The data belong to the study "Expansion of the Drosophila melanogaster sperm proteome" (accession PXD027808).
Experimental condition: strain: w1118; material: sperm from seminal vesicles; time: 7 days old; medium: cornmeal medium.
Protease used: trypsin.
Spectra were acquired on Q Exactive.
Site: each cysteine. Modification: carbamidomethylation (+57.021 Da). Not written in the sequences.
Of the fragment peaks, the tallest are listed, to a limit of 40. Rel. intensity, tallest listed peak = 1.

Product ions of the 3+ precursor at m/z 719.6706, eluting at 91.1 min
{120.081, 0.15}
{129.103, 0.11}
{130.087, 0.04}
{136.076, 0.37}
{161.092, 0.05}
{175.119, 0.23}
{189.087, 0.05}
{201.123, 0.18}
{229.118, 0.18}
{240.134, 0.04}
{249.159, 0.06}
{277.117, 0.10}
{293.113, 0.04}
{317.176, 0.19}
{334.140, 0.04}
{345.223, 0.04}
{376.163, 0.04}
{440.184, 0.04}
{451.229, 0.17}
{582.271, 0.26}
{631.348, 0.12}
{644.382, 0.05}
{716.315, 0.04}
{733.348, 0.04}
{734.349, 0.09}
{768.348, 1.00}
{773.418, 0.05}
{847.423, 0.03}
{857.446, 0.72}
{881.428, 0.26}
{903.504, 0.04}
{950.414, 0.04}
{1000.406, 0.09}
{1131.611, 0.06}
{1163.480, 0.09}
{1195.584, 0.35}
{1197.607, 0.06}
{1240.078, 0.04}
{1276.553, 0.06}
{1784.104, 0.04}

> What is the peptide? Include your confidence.
TSYEFEKDYLIWMFER
Certainty: 99%

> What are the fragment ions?
y5+ = 768.348, imm Y = 136.076, y6+ = 881.428, y4+ = 582.271, y1+ = 175.119, y3+ = 451.229, imm F = 120.081, internal EF = 277.117, b9+ = 1163.480, b8+ = 1000.406, b10+ = 1276.553, b2+ = 189.087, a2+ = 161.092, internal YE = 293.113, b3-H2O+ = 334.140, y5-NH3++ = 376.163

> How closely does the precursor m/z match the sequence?
The calculated value is m/z 719.6714, and the resulting error is -1.2 ppm.